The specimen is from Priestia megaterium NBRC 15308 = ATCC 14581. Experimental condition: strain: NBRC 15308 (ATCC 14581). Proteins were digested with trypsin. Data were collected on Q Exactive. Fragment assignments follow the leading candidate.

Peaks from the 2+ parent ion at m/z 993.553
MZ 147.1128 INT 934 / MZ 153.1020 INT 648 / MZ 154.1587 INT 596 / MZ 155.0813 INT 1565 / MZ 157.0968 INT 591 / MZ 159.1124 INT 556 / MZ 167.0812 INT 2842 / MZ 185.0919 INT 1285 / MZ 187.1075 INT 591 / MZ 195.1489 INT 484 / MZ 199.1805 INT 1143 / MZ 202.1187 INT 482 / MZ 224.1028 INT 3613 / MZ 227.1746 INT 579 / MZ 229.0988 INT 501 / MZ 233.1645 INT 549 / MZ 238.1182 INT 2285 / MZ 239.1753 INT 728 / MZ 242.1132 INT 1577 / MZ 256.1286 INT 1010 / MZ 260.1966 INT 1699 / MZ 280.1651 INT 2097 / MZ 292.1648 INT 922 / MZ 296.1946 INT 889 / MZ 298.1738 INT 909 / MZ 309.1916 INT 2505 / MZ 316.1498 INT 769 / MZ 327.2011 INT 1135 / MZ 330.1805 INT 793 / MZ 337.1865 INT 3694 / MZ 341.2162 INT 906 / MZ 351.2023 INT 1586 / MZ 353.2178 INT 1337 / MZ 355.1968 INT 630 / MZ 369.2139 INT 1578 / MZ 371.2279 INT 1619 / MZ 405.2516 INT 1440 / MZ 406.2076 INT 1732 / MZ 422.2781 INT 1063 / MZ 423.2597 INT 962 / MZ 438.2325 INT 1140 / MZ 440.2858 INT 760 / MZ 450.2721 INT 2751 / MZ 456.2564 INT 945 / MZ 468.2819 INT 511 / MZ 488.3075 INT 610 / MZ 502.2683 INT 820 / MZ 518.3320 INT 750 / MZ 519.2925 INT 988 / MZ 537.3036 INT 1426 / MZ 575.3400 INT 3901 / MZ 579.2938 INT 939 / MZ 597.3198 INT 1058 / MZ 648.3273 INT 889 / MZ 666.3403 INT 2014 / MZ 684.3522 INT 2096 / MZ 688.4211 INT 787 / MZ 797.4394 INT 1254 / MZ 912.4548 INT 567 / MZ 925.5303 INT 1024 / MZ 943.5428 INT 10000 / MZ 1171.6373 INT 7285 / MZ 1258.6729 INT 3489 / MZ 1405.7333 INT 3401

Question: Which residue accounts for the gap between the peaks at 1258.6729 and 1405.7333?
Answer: A difference of 147.0604 is observed; it matches phenylalanine (F), residue mass 147.0684.

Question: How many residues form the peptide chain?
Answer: The peptide has 19 residues.

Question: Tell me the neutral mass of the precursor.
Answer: Result 1985.091 Da; calc: (m/z − 1.00728) × 2.

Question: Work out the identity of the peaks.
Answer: 147.11 -> y1 +K, 260.20 -> y2 +L, 488.31 -> y4 +VE, 575.34 -> y5 +S, 688.42 -> y6 +I, 943.54 -> y9 +PGT, 1171.64 -> y11 +PM, 1258.67 -> y12 +S, 1405.73 -> y13 +F, 227.17 -> b2 +IL, 468.28 -> b5 +GPS, 371.23 -> y3-H2O, 925.53 -> y9-H2O, 450.27 -> b5-H2O, 199.18 -> a2, 440.29 -> a5, 224.10 -> internal GPS-H2O, 238.12 -> internal PGT-H2O, 242.11 -> internal GPS, 256.13 -> internal PGT, 280.17 -> internal PSI-H2O, 298.17 -> internal PSI, 316.15 -> internal SVE, 355.20 -> internal LGPS, 369.21 -> internal PGTI

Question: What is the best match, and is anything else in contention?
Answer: ILGPSIFSPMPGTISVELK [99%]

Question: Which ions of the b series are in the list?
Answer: b2 and b5.

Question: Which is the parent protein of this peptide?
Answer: Dihydrolipoyl dehydrogenase (lpdA, A0A0B6AR67), residues 116 to 134.